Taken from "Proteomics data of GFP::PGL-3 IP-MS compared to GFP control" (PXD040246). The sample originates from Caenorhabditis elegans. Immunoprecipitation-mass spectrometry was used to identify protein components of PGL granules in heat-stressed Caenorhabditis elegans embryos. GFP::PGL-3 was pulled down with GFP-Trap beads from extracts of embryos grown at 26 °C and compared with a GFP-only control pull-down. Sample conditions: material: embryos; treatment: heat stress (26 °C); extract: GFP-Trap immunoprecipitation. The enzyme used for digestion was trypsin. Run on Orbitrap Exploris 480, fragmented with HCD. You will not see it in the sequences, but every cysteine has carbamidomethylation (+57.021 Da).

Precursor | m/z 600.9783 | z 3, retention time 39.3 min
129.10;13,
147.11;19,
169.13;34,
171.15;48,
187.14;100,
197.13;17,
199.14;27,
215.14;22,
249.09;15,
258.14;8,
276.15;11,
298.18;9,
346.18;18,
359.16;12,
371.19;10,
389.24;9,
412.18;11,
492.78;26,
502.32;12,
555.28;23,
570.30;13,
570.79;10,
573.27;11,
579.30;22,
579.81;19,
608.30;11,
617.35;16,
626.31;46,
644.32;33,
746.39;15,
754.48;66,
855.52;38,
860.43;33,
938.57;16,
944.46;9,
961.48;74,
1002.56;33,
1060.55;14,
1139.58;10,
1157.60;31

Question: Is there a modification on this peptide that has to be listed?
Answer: No, none.

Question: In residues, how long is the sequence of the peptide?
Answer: Peptide length = 17 residues.

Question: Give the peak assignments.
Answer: [(147.11, "y1 +K"), (276.15, "y2 +E"), (389.24, "y3 +L"), (502.32, "y4 +L"), (617.35, "y5 +D"), (746.39, "y6 +E"), (860.43, "y7 +N"), (961.48, "y8 +T"), (1060.55, "y9 +V"), (1157.60, "y10 +P"), (579.30, "y10^2+"), (215.14, "b2 +TL"), (644.32, "b7"), (129.10, "y1-18"), (258.14, "y2-18"), (944.46, "y8-17"), (1139.58, "y10-18"), (570.30, "y10-18^2+"), (570.79, "y10-17^2+"), (197.13, "b2-18"), (555.28, "b6-18"), (626.31, "b7-18"), (187.14, "a2"), (298.18, "internal PVT"), (359.16, "internal GTEA")]

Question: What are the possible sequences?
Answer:
1. TLGTEAAPVTNEDLLEK - 0.99